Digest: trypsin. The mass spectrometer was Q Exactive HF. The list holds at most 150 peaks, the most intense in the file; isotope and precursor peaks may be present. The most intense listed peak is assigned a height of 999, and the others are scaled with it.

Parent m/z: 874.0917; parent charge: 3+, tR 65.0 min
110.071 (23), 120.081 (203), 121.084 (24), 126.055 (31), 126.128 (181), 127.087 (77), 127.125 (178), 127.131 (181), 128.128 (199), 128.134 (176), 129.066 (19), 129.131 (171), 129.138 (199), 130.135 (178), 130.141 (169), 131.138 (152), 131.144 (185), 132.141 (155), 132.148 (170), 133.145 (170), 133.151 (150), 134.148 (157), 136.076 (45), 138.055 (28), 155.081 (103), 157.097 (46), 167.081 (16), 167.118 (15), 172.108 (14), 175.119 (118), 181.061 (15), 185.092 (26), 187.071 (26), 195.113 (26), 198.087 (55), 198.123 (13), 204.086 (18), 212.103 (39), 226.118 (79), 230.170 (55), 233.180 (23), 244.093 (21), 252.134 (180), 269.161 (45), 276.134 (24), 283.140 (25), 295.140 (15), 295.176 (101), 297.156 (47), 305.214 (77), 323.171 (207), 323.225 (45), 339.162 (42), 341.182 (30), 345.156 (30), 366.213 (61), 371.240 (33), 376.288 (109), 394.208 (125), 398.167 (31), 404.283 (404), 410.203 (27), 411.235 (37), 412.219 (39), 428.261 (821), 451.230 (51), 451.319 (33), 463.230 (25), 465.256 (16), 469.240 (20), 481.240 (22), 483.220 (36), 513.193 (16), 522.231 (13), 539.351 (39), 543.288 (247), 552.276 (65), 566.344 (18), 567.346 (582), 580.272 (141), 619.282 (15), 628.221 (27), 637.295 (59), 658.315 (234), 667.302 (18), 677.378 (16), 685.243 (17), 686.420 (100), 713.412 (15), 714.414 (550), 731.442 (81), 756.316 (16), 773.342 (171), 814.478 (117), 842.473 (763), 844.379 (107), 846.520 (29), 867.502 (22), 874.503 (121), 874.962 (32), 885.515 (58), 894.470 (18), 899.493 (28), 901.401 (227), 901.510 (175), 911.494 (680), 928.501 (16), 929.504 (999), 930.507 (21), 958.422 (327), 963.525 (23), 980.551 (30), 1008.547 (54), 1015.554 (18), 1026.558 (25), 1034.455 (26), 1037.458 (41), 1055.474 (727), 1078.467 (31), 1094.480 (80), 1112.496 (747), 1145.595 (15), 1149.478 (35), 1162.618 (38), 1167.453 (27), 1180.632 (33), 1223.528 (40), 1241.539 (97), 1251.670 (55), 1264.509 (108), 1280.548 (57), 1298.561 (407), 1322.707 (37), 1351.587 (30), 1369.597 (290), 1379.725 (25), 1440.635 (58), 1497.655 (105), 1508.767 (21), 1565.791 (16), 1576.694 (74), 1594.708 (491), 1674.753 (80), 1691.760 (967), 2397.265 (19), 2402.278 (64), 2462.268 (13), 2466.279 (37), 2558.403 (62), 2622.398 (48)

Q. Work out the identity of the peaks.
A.
mz,ion
175.12,y1
371.24,y3
428.26,y4
543.29,y5
658.32,y6
773.34,y7
844.38,y8
901.40,y9
958.42,y10
1055.47,y11
1112.50,y12
1241.54,y13
1298.56,y14
1369.60,y15
1440.64,y16
1497.66,y17
1594.71,y18
1691.76,y19
404.28,b1
567.35,b2
714.41,b3
842.47,b4
929.50,b5
1026.56,b6
1180.63,b8
1251.67,b9
1322.71,b10
1379.73,b11
1508.77,b12
1565.79,b13
411.24,y4-NH3
756.32,y7-NH3
1037.46,y11-H2O
1094.48,y12-H2O
1223.53,y13-H2O
1280.55,y14-H2O
1351.59,y15-H2O
1576.69,y18-H2O
911.49,b5-H2O
1008.55,b6-H2O
1162.62,b8-H2O
376.29,a1
539.35,a2
686.42,a3
814.48,a4
901.51,a5
127.09,PG-CO internal
129.07,GA internal
155.08,PG internal
157.10,SP-CO internal
167.08,SP-H2O internal
167.12,PP-CO internal
185.09,SP internal
187.07,GE internal
195.11,PP internal
212.10,GPG internal
226.12,PGA internal
244.09,GEG internal
252.13,PPG internal
276.13,FQ internal
283.14,PGGA internal
297.16,PGAA internal
323.17,PPGA internal
394.21,PPGAA internal
398.17,PGGAD internal
410.20,QSPP internal
451.23,PPGAAG internal
483.22,PGAAGE internal
513.19,PGGADD internal
120.08,immonium F
136.08,immonium Y
305.21,tag ion
126.13,reporter
127.13,reporter
127.13,reporter
128.13,reporter
128.13,reporter
129.13,reporter
129.14,reporter
130.14,reporter
130.14,reporter
131.14,reporter
131.14,reporter
132.14,reporter
132.15,reporter
133.15,reporter
133.15,reporter
134.15,reporter
121.08,immonium F isotope
930.51,b5 isotope

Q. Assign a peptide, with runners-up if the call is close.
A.
- [TMTpro]-VYFQSPPGAAGEGPGGADDDGPVR (99%)

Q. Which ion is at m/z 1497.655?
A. What appears at m/z 1497.655 is y17, namely the last 17 residues (GAAGEGPGGADDDGPVR), charge 1+.

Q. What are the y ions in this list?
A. y1, y3, y4, y5, y6, y7, y8, y9, y10, y11, y12, y13, y14, y15, y16, y17, y18 and y19.